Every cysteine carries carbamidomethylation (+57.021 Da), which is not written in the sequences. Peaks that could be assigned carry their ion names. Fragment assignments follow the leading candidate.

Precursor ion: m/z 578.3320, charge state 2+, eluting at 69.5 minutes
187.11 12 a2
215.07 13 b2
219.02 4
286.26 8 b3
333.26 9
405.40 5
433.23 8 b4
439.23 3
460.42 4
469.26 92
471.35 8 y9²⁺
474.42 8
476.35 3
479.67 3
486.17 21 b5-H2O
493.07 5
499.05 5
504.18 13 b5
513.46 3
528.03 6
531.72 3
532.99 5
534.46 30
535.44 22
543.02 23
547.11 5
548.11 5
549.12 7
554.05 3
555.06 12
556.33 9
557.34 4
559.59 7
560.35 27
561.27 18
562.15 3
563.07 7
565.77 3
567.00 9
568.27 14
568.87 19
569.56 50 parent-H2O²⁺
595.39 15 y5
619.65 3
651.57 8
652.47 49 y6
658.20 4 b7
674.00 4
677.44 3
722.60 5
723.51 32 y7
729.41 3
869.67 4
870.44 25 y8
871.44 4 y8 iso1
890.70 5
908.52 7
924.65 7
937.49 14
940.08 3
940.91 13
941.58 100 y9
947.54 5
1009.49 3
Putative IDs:
1) TIAFAGPMLTK[Label:13C(6)] (confidence 99%)
Formula: C47[13C]6H88N12O14S
Intensity explained: 43%
Bond coverage: 6 of 10
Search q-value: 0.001
Protein match: ATP-dependent RNA helicase DBP8 (DBP8, P38719)
Protein positions: 53-63

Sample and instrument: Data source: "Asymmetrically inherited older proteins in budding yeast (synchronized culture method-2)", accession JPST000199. The analysed material came from Saccharomyces cerevisiae. Sample conditions: run type: fraction series; material: mother cells; time: one synchronized cell cycle from virgin G1 cells; fraction: 21. Protease used: trypsin. Instrument for these spectra: LTQ Orbitrap. Fragments were measured at unit resolution, so match them within 0.5 m/z.